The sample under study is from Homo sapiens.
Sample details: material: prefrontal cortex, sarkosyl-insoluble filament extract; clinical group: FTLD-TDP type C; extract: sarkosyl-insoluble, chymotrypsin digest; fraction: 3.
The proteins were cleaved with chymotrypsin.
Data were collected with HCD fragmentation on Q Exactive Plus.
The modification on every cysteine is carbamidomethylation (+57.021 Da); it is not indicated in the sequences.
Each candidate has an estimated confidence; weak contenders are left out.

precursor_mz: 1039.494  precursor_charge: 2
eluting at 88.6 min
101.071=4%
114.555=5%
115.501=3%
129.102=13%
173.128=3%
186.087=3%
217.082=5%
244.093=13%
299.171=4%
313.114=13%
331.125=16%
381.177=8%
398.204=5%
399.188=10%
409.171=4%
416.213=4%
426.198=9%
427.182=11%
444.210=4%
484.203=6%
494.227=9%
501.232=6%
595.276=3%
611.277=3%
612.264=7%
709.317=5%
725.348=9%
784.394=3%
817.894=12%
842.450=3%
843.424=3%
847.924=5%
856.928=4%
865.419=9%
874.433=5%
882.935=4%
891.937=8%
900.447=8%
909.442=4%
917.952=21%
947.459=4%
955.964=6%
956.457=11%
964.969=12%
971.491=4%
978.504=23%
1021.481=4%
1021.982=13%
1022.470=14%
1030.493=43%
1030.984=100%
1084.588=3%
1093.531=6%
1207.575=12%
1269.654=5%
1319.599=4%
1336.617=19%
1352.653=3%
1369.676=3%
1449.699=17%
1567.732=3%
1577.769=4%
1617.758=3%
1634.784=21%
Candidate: QDSIGQLENDLRNTKSEM
Match confidence: 99%
PTMs: none
Chemical formula: C83H140N26O34S
Explained intensity: 82%
Taxon: Homo sapiens
Matched peaks: [(494.227, "y4"), (595.276, "y5"), (709.317, "y6"), (865.419, "y7"), (978.504, "y8"), (1093.531, "y9"), (1207.575, "y10"), (1336.617, "y11"), (1449.699, "y12"), (725.348, "y12++"), (1577.769, "y13"), (1634.784, "y14"), (817.894, "y14++"), (874.433, "y15++"), (917.952, "y16++"), (244.093, "b2"), (331.125, "b3"), (444.210, "b4"), (501.232, "b5"), (1369.676, "b12"), (856.928, "b15++"), (900.447, "b16++"), (964.969, "b17++"), (1319.599, "y11-NH3"), (1617.758, "y14-NH3"), (909.442, "y16-NH3++"), (313.114, "b3-H2O"), (426.198, "b4-H2O"), (427.182, "b4-NH3"), (484.203, "b5-NH3"), (611.277, "b6-H2O"), (612.264, "b6-NH3"), (1352.653, "b12-NH3"), (1567.732, "b14-NH3"), (847.924, "b15-H2O++"), (891.937, "b16-NH3++"), (955.964, "b17-H2O++"), (956.457, "b17-NH3++"), (101.071, "a1"), (416.213, "a4"), (1030.493, "prec-H2O++"), (1030.984, "prec-NH3++"), (186.087, "internal GQ"), (217.082, "internal SE"), (299.171, "internal IGQ")]